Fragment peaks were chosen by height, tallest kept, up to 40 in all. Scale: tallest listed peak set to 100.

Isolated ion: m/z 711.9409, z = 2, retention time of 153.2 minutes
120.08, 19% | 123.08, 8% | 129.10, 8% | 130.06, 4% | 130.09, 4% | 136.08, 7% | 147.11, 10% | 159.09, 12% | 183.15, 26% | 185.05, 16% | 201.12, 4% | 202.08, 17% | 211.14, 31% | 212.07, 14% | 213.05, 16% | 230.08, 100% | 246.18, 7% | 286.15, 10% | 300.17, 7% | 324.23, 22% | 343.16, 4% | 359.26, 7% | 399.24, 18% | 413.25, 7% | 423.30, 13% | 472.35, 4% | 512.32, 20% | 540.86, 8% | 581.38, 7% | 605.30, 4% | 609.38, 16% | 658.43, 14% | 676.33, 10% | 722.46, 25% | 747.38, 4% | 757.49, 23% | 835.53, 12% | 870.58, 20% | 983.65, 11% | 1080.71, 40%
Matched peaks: 147.11 = y(1) +K, 246.18 = y(2) +V, 359.26 = y(3) +I, 472.35 = y(4) +L, 658.43 = y(5) +W, 757.49 = y(6) +V, 870.58 = y(7) +I, 983.65 = y(8) +L, 1080.71 = y(9) +P, 540.86 = y(9)^2+, 230.08 = b(2) +DN, 343.16 = b(3) +L, 129.10 = y(1)-H2O, 130.09 = y(1)-NH3, 212.07 = b(2)-H2O, 213.05 = b(2)-NH3, 202.08 = a(2), 183.15 = internal LP-CO, 211.14 = internal LP, 286.15 = internal VW, 300.17 = internal WL, 324.23 = internal LPL, 399.24 = internal IVW, 413.25 = internal WLI, 423.30 = internal PLIV, 512.32 = internal LIVW, 609.38 = internal PLIVW, 722.46 = internal PLIVWL, 159.09 = imm(W)
Candidate: DNLPLIVWLIVK - 99%
Formula: C70H115N15O16 | Bonds covered: 10 of 11 | Order not shown by the fragments: D1-N2

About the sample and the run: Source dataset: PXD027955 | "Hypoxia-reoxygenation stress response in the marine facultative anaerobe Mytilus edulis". Sample origin: Mytilus edulis. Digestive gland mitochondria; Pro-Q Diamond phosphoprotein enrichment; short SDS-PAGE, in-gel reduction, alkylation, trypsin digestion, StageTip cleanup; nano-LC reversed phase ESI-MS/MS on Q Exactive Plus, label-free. Conditions of this sample: material: digestive gland mitochondria; extract: phosphoprotein enrichment; treatment: hypoxia-reoxygenation (10 min anoxia, 15 min reoxygenation). Enzymatic digestion was performed using trypsin.